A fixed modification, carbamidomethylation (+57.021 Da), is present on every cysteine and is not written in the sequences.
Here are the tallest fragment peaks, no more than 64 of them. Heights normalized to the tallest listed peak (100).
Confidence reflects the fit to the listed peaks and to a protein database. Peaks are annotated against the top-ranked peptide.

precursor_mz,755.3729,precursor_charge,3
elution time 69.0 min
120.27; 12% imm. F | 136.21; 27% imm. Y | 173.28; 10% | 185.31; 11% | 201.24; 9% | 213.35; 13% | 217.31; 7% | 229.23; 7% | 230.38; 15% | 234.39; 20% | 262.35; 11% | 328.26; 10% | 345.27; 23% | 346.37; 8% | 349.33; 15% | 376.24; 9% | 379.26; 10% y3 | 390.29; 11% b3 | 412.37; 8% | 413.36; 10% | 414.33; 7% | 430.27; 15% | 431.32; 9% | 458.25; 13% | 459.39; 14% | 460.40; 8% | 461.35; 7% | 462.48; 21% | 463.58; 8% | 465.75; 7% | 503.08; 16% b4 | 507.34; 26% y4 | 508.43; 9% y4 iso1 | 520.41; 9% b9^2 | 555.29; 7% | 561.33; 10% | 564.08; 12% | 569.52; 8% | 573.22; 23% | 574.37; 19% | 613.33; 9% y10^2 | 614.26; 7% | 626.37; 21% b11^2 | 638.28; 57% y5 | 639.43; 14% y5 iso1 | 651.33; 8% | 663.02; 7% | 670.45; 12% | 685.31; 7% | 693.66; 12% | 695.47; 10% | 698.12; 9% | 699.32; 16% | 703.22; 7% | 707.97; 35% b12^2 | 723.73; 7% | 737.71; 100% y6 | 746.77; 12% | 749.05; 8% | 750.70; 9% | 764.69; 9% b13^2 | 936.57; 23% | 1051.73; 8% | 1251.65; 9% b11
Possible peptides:
1. NFQIIHGNDPDYIVMQFGR, 99%
Modifications: none
Formula: C102H150N28O29S
Mass error: +5.5 ppm

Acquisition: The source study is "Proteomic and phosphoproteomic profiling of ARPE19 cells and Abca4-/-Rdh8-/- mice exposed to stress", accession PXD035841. Species listed for the study: Homo sapiens and Mus musculus. Recorded for this sample: genotype: Abca4-/-Rdh8-/- double knockout; material: retina. The peptides result from digestion with trypsin. Peptides were fragmented with HCD and the spectra were recorded on Orbitrap Fusion Lumos. Fragment m/z values are accurate only to about 0.5.